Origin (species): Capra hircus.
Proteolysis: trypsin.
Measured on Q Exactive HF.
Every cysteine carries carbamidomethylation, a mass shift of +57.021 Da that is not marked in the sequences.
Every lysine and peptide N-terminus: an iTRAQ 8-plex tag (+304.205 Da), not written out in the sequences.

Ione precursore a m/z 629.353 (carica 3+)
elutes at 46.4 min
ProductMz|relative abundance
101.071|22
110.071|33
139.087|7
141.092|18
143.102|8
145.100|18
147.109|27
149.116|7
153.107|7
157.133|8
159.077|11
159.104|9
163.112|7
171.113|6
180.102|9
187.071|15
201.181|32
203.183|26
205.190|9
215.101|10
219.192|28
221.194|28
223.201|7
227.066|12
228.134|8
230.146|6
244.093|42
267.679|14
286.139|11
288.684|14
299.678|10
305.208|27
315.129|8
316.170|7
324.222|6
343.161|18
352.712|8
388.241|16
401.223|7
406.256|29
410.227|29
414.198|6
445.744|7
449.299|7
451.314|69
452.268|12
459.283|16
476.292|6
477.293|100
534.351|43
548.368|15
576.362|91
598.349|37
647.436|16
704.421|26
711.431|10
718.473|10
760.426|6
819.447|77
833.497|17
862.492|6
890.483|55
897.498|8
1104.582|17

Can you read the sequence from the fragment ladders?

For the precursor at m/z 629.353 in charge state 3+, the neutral mass is 1885.037 Da.

y series (read from the C-terminus; start 19.018, water plus a proton):
y1 451.314: +432.296 = K(+304.21)
y2 598.349: +147.035 = M(+15.99)
y3 711.431: +113.082 = L/I
y? 897.498: +186.067 = a gap that could be W, or A + D, or E + G
Mass difference, last y ion to MH+: 988.55 = an open gap

The b ions, taken from the N-terminus, build up from a proton (1.007):
b1 406.256: +405.249 = T with the terminal +304.21
b2 477.293: +71.037 = A
b3 576.362: +99.069 = V
b4 704.421: +128.059 = Q
b5 819.447: +115.026 = D
b6 890.483: +71.036 = A
b8 1104.582: +214.099 = a gap that could be D + V

The complement of y 897.498 lies 99.07 from b 890.483: V
The complement of y 897.498 lies 115.03 from b 1104.582: D
The complement of y 711.431 lies 71.04 from b 1104.582: A

The assignment is TAVQDAVDALM(+15.99)K, and calculation gives its mass as 1885.044 Da. The steps do not tell L from I, so the letters chosen there are not shown by the ladders.

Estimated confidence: very strong
Interpreted peaks: [(477.293, "b2"), (576.362, "b3"), (819.447, "b5"), (451.314, "y1"), (890.483, "b6"), (534.351, "y2-CH4SO"), (244.093, "QD internal"), (598.349, "y2"), (406.256, "b1"), (305.208, "tag ion"), (704.421, "b4"), (101.071, "immonium Q"), (343.161, "VQD internal"), (1104.582, "b8"), (833.497, "y5-CH4SO"), (459.283, "b2-H2O"), (647.436, "y3-CH4SO"), (548.368, "a3"), (187.071, "DA internal"), (267.679, "y2-CH4SO++"), (159.077, "DA-CO internal"), (286.139, "DAV internal"), (718.473, "y4-CH4SO"), (711.431, "y3"), (299.678, "y2++"), (215.101, "VD internal"), (315.129, "QDA internal"), (897.498, "y5"), (228.134, "VQ internal"), (449.299, "a2"), (414.198, "AVQD internal"), (862.492, "a6"), (171.113, "AV internal")]